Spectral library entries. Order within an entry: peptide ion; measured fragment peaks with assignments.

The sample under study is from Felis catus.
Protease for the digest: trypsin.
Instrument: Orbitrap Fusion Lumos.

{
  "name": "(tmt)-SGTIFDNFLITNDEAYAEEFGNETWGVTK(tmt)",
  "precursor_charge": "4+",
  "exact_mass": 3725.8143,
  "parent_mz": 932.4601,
  "mz": [100.879,102.055,109.804,120.080,131.393,136.070,136.075,144.547,153.183,159.091,170.060,178.240,199.180,201.087,207.113,216.097,227.082,230.077,230.170,234.124,235.107,235.512,241.081,244.092,245.077,248.952,263.102,310.214,316.114,319.140,330.128,331.125,359.120,364.150,368.215,376.275,377.145,432.171,435.183,448.182,451.235,460.167,460.238,475.271,477.323,482.752,496.168,514.183,524.768,533.777,542.288,547.777,556.284,560.361,570.342,575.825,576.391,588.355,612.824,633.413,676.256,677.247,719.893,720.396,735.423,777.303,802.477,819.490,827.682,834.425,850.450,885.510,889.949,890.437,910.203,916.951,920.538,925.460,936.491,963.494,964.492,1049.584,1083.563,1093.541,1111.560,1197.658,1220.645,1224.644,1320.700,1337.726,1367.714,1421.761,1438.786,1633.454,1696.830],
  "intensity": [2,3,2,64,2,2,9,2,2,18,4,3,2,4,4,3,4,7,15,4,5,2,3,4,5,2,9,3,6,3,3,8,4,4,5,33,10,3,3,4,3,5,4,10,93,6,3,3,4,4,4,3,40,5,4,3,21,57,4,100,3,4,3,4,21,4,4,58,3,3,56,3,3,4,3,3,28,4,4,4,93,4,14,4,59,6,15,52,3,21,8,3,4,3,3],
  "ion": ["","immonium E","","immonium F","","","immonium Y","","","immonium W","","","","int EA","int AY-CO","int TN","","int DN","whole tag","","int AY","","","int NE","int DE","","int FD","","int DEA","int FGN","int AEE","int TND","int NDE","int EAY","","y1","int FDN","","","int EFGN","","int TNDE","","b3","y2","","","","","","","","","a4","b4-H2O","","y3","b4","","y4","","","","","b5","","","y5","","","b6","","","","","","y6","","","","b7","y7","a8","b8-H2O","b8","","y9","b9","b10-NH3","b10","y10","b11-NH3","b11","","y13"]
}
Estimated probability: 0.99

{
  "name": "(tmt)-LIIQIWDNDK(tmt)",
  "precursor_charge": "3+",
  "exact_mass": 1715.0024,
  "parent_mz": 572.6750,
  "mz": [101.071,102.055,104.052,105.258,110.071,120.080,121.490,136.075,155.081,159.091,172.688,174.220,175.119,175.157,181.097,184.553,187.108,190.134,190.856,219.149,227.066,230.170,235.107,245.077,254.854,256.143,276.047,284.071,304.042,342.642,343.254,344.214,376.276,381.780,410.171,450.260,456.338,458.117,474.239,474.295,474.340,475.344,491.280,499.771,503.294,514.319,527.139,537.316,563.891,569.423,605.340,605.724,606.309,616.378,621.412,622.413,662.364,677.383,678.386,697.481,704.404,720.373,727.491,753.377,810.565,818.448,834.476,836.511,841.497,882.419,889.267,906.449,996.445,997.446,1045.571,1059.509,1096.515,1294.029],
  "intensity": [3,5,2,2,5,56,2,7,3,12,3,2,3,4,3,2,4,3,2,8,5,20,3,5,2,3,6,6,13,3,4,5,81,3,3,3,10,6,7,6,4,55,4,3,4,5,4,20,6,10,10,3,51,7,6,54,3,7,10,16,3,10,5,26,6,7,3,4,4,11,3,6,9,100,6,4,14,3],
  "ion": ["immonium Q","","","","","","","","","immonium W","","","","","","","","","","","","whole tag","","","","","","","","","b1","","y1","","","","b2","","","","","","","","","","","","","b3","y3","","","","","","","","y9-H2O(2+)","b4","","y4","","","b5","","","","","","","y5","","","","","",""]
}
Estimated probability: 0.99

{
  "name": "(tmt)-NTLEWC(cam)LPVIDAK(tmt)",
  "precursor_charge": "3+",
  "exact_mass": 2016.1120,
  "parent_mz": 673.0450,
  "mz": [101.071,110.071,120.081,133.043,136.076,159.076,159.091,162.103,169.133,171.113,178.239,181.097,197.128,209.103,209.140,217.134,230.170,237.135,248.181,251.151,252.134,306.683,315.195,316.150,328.165,346.176,370.712,374.222,376.276,379.714,415.234,416.235,425.241,430.763,436.277,445.261,447.313,473.329,499.161,509.834,516.298,529.317,531.793,539.340,545.313,554.820,558.346,562.341,568.818,570.198,588.338,602.336,610.377,623.859,629.384,630.369,634.338,659.392,667.372,675.424,683.283,687.389,688.419,691.847,695.724,715.418,716.424,725.364,728.450,734.408,742.466,747.436,749.365,757.362,758.426,767.919,768.424,774.490,781.907,791.909,805.907,813.428,813.904,829.464,836.959,837.465,857.494,860.522,871.545,873.469,928.532,942.488,970.573,999.567,1005.503,1033.496,1062.578,1083.668,1118.596,1146.582],
  "intensity": [6,55,25,12,12,6,15,11,18,10,12,10,16,10,7,13,48,8,6,7,7,7,7,9,6,6,6,18,61,6,8,11,8,12,8,11,51,25,15,6,7,15,14,47,14,6,14,42,31,6,12,33,77,7,19,9,10,8,12,48,6,57,12,11,8,18,19,12,7,6,7,33,100,17,20,8,12,10,8,11,37,19,16,29,11,15,27,10,60,26,34,35,10,39,20,38,18,6,6,21],
  "ion": ["","","","immonium C(cam)","","","immonium W","","","","","","","","","","whole tag","","","","","","","","","","","","y1","","","","int PVID","","y6(2+)","b2","y2","","","","","","","","y3-NH3","","b3","y3","","","","","","","","","","a4","parent-NH3(3+)","y4","","b4","","","","","","","","","","","","","","","","y5","","","","","","","","y12(2+)","","","y6","b5","","","","","a6","b6","","","","b7"]
}
Estimated probability: 0.99

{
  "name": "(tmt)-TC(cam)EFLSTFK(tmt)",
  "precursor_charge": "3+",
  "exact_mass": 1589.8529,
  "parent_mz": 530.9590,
  "mz": [102.055,103.054,110.071,116.070,120.080,136.076,143.081,161.092,171.076,173.128,178.240,189.087,199.071,201.086,201.123,221.128,230.170,231.112,262.176,265.145,272.140,281.169,296.652,307.175,310.649,315.258,328.205,329.238,330.270,331.217,338.205,345.197,348.245,358.733,361.180,363.224,370.187,376.275,400.239,430.286,433.299,442.321,444.302,446.244,447.313,463.252,484.242,487.308,489.360,491.248,502.326,503.282,503.339,523.344,529.283,560.398,571.364,572.322,592.296,606.379,619.292,619.407,620.291,624.392,627.372,647.429,654.403,672.412,675.402,690.369,691.370,693.413,697.402,698.411,711.423,715.456,726.440,739.364,743.449,761.404,762.407,763.408,767.359,777.476,788.486,814.486,815.490,824.508,852.448,876.491,880.443,939.482,943.533,949.463,967.473,1012.548,1013.552,1030.557,1031.561,1050.509],
  "intensity": [8,2,3,3,49,2,3,2,2,3,2,2,3,2,3,4,17,2,3,3,2,2,2,1,6,1,2,2,2,6,5,6,2,2,3,3,1,58,4,1,2,2,3,1,22,3,2,2,4,21,4,2,2,52,2,4,3,2,17,2,2,2,100,21,2,4,4,6,32,2,3,4,2,2,49,5,2,23,10,2,3,4,80,2,2,4,6,6,5,2,16,2,2,9,4,2,4,1,2,4],
  "ion": ["immonium E","","","","immonium F","","","int ST-CO","int ST-H2O","int LS-CO","","int ST","","","int LS","","whole tag","","y2(2+)","","","","","","","","","","","b1","","","","","","","","y1","","","","","","","","a2","","","","b2","","","","y2","","","","","a3","y3-H2O","","","b3","y3","","","","","","","","y4-H2O","","","y4","","","a4","","","","","b4","","","","","y5","a5","","b5","a6","","b6-H2O","b6","","","","","b7-H2O"]
}
Estimated probability: 0.99

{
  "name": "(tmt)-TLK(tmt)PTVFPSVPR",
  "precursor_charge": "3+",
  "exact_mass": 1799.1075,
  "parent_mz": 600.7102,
  "mz": [101.071,110.071,111.858,112.087,120.080,120.149,134.252,135.669,136.075,137.355,140.081,142.668,142.710,158.092,170.937,175.118,175.156,177.812,178.240,189.974,196.469,199.630,202.977,230.170,251.413,255.145,272.172,276.942,278.166,282.453,305.533,320.674,322.680,331.218,363.676,376.276,386.262,387.286,401.283,444.301,486.334,500.334,535.870,549.867,555.325,568.811,572.321,574.313,585.381,586.034,586.819,586.878,594.707,609.404,623.402,644.435,678.913,701.442,702.392,706.439,715.444,735.457,755.969,764.977,765.423,785.981,799.983,813.995,821.497,821.998,864.498,902.508,961.548,999.560,1044.677,1088.676,1485.859],
  "intensity": [5,10,3,3,6,3,3,3,7,3,6,4,3,6,4,19,4,4,13,4,4,4,5,46,5,22,7,4,4,5,4,5,6,12,10,19,5,6,38,10,7,15,20,31,27,14,7,5,7,15,5,6,14,12,35,10,14,7,16,15,22,10,7,9,7,17,9,5,29,100,5,7,10,50,8,5,13],
  "ion": ["","","","immonium R-NH3","immonium F","","","","","","","","","y1-NH3","","y1","","","","","","","","whole tag","","y2-NH3","y2","","y5(2+)","","","","","b1","","","","","b3(2+)","b2","","b5(2+)","","b6(2+)","y5","","","","","","","","parent-H2O(3+)","","b7(2+)","","y10(2+)","","y6","b9-H2O(2+)","b9(2+)","y11(2+)","b10-H2O(2+)","b10(2+)","","","","","","","","y8","","y9","","",""]
}
Estimated probability: 0.99